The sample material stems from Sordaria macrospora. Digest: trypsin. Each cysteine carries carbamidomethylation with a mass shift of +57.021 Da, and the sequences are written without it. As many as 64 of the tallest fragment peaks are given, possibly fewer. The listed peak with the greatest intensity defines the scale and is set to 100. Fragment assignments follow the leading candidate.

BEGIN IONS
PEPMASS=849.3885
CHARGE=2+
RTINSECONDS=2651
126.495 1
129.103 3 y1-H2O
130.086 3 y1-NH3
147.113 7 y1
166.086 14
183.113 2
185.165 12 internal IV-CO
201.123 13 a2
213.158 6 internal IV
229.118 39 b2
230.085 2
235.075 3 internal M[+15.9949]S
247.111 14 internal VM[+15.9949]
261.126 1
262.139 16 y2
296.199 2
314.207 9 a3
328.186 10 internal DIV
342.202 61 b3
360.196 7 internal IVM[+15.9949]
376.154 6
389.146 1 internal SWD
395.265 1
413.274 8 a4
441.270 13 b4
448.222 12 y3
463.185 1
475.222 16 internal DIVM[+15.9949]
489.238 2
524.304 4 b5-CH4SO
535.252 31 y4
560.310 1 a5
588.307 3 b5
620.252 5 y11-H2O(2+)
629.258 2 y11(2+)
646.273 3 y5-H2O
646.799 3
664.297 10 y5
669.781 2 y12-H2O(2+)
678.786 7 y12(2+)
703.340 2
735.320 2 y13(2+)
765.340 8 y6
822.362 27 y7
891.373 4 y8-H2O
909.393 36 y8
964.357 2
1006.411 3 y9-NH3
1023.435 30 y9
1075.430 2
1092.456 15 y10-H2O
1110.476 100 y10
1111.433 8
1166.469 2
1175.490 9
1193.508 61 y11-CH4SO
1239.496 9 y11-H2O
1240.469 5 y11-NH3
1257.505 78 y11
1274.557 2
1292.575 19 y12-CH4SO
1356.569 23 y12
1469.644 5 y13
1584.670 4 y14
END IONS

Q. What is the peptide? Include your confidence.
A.
#1 IDIVM[+15.9949]SNSGTESWDK - 99%